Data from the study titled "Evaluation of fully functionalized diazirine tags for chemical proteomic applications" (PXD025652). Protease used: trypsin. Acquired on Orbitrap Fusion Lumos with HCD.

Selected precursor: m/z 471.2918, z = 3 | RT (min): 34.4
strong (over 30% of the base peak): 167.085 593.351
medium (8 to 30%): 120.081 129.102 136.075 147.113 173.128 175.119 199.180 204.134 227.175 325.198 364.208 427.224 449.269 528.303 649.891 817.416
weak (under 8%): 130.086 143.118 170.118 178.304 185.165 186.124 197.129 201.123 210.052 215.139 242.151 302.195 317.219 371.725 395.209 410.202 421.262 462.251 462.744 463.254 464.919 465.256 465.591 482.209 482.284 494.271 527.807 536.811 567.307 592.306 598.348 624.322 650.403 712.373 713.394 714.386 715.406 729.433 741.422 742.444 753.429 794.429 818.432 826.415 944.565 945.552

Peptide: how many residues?
The peptide is 14 residues long.

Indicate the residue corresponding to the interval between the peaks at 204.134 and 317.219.
That is a gap of 113.085, so it matches leucine or isoleucine (L/I) (residue mass 113.084).

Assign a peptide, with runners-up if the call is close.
{"ILLQSKNAGAVIGK": "99%"}

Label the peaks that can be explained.
147.113 is y1 | 204.134 is y2 | 317.219 is y3 | 729.433 is y8 | 944.565 is y10 | 536.811 is y11 2+ | 593.351 is y12 2+ | 649.891 is y13 2+ | 227.175 is b2 | 129.102 is y1-H2O | 130.086 is y1-NH3 | 186.124 is y2-H2O | 598.348 is y7-NH3 | 527.807 is y11-H2O 2+ | 528.303 is y11-NH3 2+ | 199.180 is a2

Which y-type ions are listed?
y1, y2, y3, y8, y10, y11, y12 and y13.

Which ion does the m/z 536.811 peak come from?
The signal at m/z 536.811 corresponds to y11 2+, namely the last 11 residues (QSKNAGAVIGK), charge 2+.

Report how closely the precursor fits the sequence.
Theoretical m/z 471.2926; mass error -1.6 ppm.

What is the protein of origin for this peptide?
Heterogeneous nuclear ribonucleoprotein K (HNRNPK, P61978), residues 47 to 60.